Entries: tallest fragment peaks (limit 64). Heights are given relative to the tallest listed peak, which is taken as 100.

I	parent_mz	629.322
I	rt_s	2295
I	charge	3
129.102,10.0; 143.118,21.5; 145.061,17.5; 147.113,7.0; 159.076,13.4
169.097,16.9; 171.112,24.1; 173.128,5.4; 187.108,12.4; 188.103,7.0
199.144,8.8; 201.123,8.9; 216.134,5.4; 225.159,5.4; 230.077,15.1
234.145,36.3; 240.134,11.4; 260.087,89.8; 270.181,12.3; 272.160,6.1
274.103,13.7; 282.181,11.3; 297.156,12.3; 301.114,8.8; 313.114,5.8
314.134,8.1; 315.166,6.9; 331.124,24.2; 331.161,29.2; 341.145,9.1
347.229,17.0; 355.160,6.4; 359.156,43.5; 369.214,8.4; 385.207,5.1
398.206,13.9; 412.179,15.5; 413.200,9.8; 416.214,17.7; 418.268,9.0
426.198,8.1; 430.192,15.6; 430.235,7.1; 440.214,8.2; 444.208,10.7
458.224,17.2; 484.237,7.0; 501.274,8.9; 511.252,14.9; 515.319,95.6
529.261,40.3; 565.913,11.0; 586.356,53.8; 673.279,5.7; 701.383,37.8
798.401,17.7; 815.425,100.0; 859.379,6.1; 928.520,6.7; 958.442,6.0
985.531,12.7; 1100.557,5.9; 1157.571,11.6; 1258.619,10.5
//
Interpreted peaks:
y8 815.425
y5 515.319
b3 260.087
y6 586.356
b4 359.156
b6 529.261
y7 701.383
y2 234.145
a4 331.161
int. TGDG 331.124
int. VA 171.112
int. VA-CO 143.118
y8-NH3 798.401
b2 145.061
b5 458.224
y3 347.229
int. AP 169.097
int. ND 230.077
b6-H2O 511.252
int. TGD 274.103
int. TG 159.076
y10 985.531
int. VVA 270.181
y12 1157.571
int. APA 240.134
int. PAL 282.181
y13 1258.619
y1-H2O 129.102
b4-H2O 341.145
y4 418.268
y4-NH3²⁺ 201.123
int. VV 199.144
int. NDA 301.114
int. PALS 369.214
b5-H2O 440.214
y1 147.113
int. DAPA 355.160
int. AVT 272.160
b11 958.442
y11 1100.557
y2-H2O 216.134
int. DVVA 385.207
Likeliest peptide: SGDVVAVTGDGINDAPALSK (0.99)
PTMs: none; Molecular formula: C79H132N22O31; Monoisotopic mass: 1884.9429 Da; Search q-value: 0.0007; Protein match: P-type Ca(2+) transporter (CD630_16370, Q186J2); Position in protein: 649-668; Measured neutral mass: 1884.944 Da

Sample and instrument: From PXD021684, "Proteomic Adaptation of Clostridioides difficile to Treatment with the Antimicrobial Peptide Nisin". The sample was obtained from Clostridioides difficile 630. Sample conditions: strain: 630Δerm; genotype: wild type; material: cells; medium: brain heart infusion; treatment: none (control, before nisin); time: 0 min; extract: membrane fraction; method: Q Exactive, top10 DDA. The proteins were cleaved with trypsin. Which fragmentation method? HCD.